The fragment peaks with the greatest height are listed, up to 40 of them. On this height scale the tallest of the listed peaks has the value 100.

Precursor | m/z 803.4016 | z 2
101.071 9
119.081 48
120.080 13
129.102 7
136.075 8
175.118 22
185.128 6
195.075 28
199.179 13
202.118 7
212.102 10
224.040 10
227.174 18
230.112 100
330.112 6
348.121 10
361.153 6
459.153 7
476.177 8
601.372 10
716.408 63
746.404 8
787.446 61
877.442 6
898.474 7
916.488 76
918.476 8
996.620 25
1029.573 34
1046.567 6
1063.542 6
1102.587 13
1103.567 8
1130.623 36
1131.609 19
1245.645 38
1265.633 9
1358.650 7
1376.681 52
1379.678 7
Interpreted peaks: b2 (230.112), y8 (916.488), y6 (716.408), y7 (787.446), y12 (1376.681), y11 (1245.645), y10 (1130.623), y9 (1029.573), y1 (175.118), b2-H2O (212.102), internal MDT (348.121), imm Q (101.071), b4 (476.177), b4-NH3 (459.153), y8-H2O (898.474), a2 (202.118), b3 (361.153), internal MDT-H2O (330.112)
Ranked matches: {"TQMDTLEAPVTLMR": 0.99}
Calculated mass: 1604.7902 Da
Mass error: -1.0 ppm
Bonds covered: 8 of 13
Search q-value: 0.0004
Residues whose order the peaks leave open: T1-Q2, P9-M13

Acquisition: The peptides result from digestion with trypsin. These spectra were measured on Q Exactive HF.